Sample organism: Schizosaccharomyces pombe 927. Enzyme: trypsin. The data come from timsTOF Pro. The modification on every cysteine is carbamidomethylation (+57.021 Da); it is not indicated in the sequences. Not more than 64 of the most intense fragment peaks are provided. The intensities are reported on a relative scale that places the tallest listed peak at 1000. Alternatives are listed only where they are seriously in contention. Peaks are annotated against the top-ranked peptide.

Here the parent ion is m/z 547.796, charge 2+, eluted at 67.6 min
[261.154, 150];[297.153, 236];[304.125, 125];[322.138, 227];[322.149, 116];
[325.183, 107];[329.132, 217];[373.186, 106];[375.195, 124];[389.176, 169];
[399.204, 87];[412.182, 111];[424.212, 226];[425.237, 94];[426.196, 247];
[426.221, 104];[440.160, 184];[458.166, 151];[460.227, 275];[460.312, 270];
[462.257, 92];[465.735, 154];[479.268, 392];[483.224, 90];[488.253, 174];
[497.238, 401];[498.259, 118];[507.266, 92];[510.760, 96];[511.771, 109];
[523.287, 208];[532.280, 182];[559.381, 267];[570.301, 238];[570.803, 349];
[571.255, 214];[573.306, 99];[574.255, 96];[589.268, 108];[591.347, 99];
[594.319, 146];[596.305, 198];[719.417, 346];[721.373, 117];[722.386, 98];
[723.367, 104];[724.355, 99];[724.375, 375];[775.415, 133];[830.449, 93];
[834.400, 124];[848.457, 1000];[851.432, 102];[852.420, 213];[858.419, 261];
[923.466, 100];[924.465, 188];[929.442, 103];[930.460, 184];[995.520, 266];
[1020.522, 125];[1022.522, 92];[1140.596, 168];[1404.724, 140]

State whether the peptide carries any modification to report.
No reportable modification.

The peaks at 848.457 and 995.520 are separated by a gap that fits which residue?
Observed 147.063, residue mass 147.068, matched to phenylalanine (F).

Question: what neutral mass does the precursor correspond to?
That works out to 1093.577 Da: (m/z − 1.00728) × 2.

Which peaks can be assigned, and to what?
460.312 y4+
498.259 y8++
559.381 y5+
719.417 y6+
830.449 y7-H2O+
848.457 y7+
930.460 b8-H2O+
995.520 y8+

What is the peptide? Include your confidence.
VFECVSLIK (almost certain, 99%)

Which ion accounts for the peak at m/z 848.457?
The peak at m/z 848.457 is the ion y7+, which here means the last 7 residues (ECVSLIK), charge 1+.

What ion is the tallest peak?
m/z 848.457 is identified as y7+, representing the last 7 residues (ECVSLIK), charge 1+.

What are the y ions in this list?
y4, y5, y6, y7 and y8.

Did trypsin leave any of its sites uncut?
None.